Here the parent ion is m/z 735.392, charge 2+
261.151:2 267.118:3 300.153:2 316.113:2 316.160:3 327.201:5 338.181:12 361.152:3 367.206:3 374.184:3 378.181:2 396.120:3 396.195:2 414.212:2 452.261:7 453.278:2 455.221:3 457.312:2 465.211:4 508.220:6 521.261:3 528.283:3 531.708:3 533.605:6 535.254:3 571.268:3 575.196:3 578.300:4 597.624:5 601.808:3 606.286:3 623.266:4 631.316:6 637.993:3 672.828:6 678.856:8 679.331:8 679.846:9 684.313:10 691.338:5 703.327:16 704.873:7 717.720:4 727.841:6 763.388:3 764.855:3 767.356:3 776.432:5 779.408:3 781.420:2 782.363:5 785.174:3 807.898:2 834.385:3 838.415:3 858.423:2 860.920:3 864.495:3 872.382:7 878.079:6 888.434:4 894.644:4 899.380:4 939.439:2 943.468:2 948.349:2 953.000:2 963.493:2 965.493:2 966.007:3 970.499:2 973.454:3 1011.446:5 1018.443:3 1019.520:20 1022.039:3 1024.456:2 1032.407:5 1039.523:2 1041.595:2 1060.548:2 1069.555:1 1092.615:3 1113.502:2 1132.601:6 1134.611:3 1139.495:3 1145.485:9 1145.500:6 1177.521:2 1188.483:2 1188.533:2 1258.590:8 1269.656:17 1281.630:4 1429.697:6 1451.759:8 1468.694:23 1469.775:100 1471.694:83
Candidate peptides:
* LSHIGDAVVISC[Carbamidomethyl]AK: 90%
Theoretical neutral mass: 1468.7708 Da
Matched intensity: 30%
Cleavages seen: 8 of 13
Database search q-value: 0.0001
From protein: Proliferating cell nuclear antigen (Pcna, P17918)
Precursor neutral mass: 1468.769 Da
Specificity: one end was not made by the enzyme
Interpreted peaks: 338.181 -> b(3); 361.152 -> y(3)-NH3; 378.181 -> y(3); 465.211 -> y(4); 578.300 -> y(5); 678.856 -> y(13) 2+; 776.432 -> y(7); 1019.520 -> y(10); 1092.615 -> b(11); 1132.601 -> y(11); 1269.656 -> y(12); 1469.775 -> parent

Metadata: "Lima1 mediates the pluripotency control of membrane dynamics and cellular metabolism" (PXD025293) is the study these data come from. The specimen is from Mus musculus. Experimental condition: treatment: proximity-dependent biotinylation of Lima1 interactors; extract: anti-biotin antibody enrichment of biotinylated peptides. Protease for the digest: trypsin. The spectra were recorded on timsTOF Pro. Fragment m/z values are singly charged equivalents where a charge could be assigned, and as recorded otherwise.